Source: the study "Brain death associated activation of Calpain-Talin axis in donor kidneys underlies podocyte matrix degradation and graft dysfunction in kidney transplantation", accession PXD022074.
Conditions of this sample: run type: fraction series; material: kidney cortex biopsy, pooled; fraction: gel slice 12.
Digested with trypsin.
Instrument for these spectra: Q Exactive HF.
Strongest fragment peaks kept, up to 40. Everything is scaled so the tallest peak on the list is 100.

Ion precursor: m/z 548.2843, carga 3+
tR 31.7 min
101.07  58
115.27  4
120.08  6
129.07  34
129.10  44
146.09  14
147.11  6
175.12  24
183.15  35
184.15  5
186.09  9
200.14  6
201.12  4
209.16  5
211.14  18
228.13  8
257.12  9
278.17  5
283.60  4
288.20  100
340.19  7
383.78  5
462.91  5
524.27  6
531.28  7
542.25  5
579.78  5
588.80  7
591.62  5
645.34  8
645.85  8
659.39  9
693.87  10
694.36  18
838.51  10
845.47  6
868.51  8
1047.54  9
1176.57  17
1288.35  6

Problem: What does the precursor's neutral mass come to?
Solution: 1641.831 Da, which is the difference m/z − 1.00728 multiplied by 3.

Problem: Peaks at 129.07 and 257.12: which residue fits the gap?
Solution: They sit 128.05 apart, and that matches glutamine (Q) (residue mass 128.06).

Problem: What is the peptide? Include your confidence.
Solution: AGQPLESDSVKQDIR
How sure: 99%

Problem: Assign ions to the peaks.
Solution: 101.07 a2; 129.07 b2; 175.12 y1; 183.15 internal PL-CO; 184.15 internal PL-CO isotope; 186.09 internal GQ; 211.14 internal PL; 257.12 b3; 288.20 y2; 340.19 internal PLE; 462.91 y12³⁺; 524.27 y9²⁺; 531.28 y4; 588.80 y10²⁺; 645.34 y11²⁺; 659.39 y5; 693.87 y12²⁺; 845.47 y7; 1047.54 y9; 1176.57 y10